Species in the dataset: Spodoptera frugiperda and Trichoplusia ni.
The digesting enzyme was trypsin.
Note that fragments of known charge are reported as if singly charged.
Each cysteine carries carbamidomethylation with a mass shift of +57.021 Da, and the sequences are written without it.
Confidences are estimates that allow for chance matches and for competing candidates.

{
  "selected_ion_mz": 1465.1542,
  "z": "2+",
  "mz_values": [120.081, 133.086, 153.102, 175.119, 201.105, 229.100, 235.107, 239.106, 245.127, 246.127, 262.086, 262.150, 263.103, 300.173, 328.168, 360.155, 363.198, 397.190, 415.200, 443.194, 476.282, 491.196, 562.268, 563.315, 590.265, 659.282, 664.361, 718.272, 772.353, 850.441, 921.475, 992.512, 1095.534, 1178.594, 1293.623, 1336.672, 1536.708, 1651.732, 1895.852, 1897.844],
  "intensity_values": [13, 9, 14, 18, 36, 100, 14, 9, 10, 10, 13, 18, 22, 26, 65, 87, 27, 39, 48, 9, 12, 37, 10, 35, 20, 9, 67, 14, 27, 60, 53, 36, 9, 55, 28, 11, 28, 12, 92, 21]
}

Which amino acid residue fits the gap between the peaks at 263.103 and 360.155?
The gap amounts to 97.052; the matching residue is proline (P) at residue mass 97.053.

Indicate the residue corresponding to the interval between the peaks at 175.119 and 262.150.
The gap equals 87.031 and corresponds to serine (S), which has a residue mass of 87.032.

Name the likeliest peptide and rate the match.
DFPMVSIEDPFDQDDWAAWTSLTSR, 0.99

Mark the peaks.
175.119 (y1); 262.150 (y2); 363.198 (y3); 476.282 (y4); 563.315 (y5); 664.361 (y6); 850.441 (y7); 921.475 (y8); 992.512 (y9); 1178.594 (y10); 1293.623 (y11); 1536.708 (y13); 1651.732 (y14); 1895.852 (y16); 263.103 (b2); 360.155 (b3); 491.196 (b4); 590.265 (b5); 245.127 (y2-NH3); 659.282 (b6-H2O); 235.107 (a2); 562.268 (a5); 201.105 (int PM-CO); 229.100 (int PM); 328.168 (int PMV); 415.200 (int PMVS); 718.272 (int PFDQDD); 120.081 (immonium F)

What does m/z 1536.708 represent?
Assignment for m/z 1536.708: y13, i.e. the last 13 residues (QDDWAAWTSLTSR), charge 1+.

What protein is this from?
Enolase (LOC118269470, A0A9R0D522, Spodoptera frugiperda), residues 300 to 324 (not unique: other genes encoding it, 2).